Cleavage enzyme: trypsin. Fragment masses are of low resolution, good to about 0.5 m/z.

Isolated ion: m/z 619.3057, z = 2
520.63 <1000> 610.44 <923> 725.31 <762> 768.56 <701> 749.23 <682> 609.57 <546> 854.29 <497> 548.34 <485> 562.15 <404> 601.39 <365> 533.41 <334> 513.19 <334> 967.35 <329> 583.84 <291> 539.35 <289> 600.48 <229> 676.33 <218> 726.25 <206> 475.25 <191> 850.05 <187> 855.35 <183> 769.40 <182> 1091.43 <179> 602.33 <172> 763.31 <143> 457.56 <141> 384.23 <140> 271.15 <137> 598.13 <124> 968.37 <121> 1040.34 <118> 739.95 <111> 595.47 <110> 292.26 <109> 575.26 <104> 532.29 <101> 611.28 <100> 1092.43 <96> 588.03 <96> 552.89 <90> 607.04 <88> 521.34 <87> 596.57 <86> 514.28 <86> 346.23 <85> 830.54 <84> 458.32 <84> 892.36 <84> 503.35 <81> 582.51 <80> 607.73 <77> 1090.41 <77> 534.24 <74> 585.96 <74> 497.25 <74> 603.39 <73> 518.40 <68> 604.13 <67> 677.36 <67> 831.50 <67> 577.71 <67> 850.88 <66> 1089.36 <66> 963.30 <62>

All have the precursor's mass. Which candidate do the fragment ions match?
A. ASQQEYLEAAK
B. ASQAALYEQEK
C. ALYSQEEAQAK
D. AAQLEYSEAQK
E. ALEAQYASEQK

The answer is D, AAQLEYSEAQK. Matched b and y ions stand at 2 for A, 3 for B, 4 for C, 16 for D and 7 for E.

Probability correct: 0.99
What each peak is:
b3: 271.15
y3: 346.23
b4: 384.23
y4: 475.25
b5: 513.19
b5 iso1: 514.28
y9 2+: 548.34
y5: 562.15
y10 2+: 583.84
precursor-H2O 2+: 610.44
b6: 676.33
b6 iso1: 677.36
y6: 725.31
y6 iso1: 726.25
b7: 763.31
y7: 854.29
y7 iso1: 855.35
b8: 892.36
b9: 963.30
y8: 967.35
y8 iso1: 968.37
b10: 1091.43
b10 iso1: 1092.43